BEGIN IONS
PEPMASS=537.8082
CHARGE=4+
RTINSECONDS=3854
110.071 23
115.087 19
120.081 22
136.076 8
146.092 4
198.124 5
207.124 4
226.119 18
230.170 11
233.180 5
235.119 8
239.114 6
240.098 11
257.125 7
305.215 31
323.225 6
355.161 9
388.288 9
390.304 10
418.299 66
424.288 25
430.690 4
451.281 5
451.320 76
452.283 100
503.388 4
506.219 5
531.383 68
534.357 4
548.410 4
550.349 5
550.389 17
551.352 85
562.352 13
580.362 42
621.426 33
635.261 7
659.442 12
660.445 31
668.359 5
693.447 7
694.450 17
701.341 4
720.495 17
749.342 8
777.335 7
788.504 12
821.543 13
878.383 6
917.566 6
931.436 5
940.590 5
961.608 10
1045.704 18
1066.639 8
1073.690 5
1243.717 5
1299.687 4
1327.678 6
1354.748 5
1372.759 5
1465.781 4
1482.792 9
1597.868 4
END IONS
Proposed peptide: [+304.2071]-FVPQEMGPHTVAVK[+304.2071] 0.99
Modifications: a TMTpro tag on the N-terminus and a TMTpro tag on K14; Intensity explained: 52%; Bond coverage: 9 of 13; Neutral mass: 2147.204 Da
Peak identities: {"452.283": "b1", "551.352": "b2", "451.320": "y1", "621.426": "y3", "305.215": "tag ion", "424.288": "a1", "110.071": "immonium H", "120.081": "immonium F", "226.119": "internal PQ", "550.389": "y2", "720.495": "y4", "821.543": "y5", "355.161": "internal PQE", "235.119": "internal PH", "239.114": "internal HT", "1327.678": "b9", "198.124": "internal PQ-CO", "1243.717": "y9", "1354.748": "y10-H2O", "1372.759": "y10", "940.590": "y6-H2O", "1299.687": "a9", "1597.868": "y12", "207.124": "internal PH-CO"}

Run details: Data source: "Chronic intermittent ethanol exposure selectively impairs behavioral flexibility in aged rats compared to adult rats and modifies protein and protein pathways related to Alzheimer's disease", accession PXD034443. In terms of species, the sample is from Rattus norvegicus. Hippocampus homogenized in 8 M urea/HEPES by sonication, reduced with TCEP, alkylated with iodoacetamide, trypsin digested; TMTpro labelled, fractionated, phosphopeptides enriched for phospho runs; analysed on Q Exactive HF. Conditions of this sample: material: hippocampus; time: young adult (8 weeks old at start); tmt mix: ethanol gavage and water gavage rats; fraction: 10. Enzyme: trypsin. Instrument | Q Exactive HF.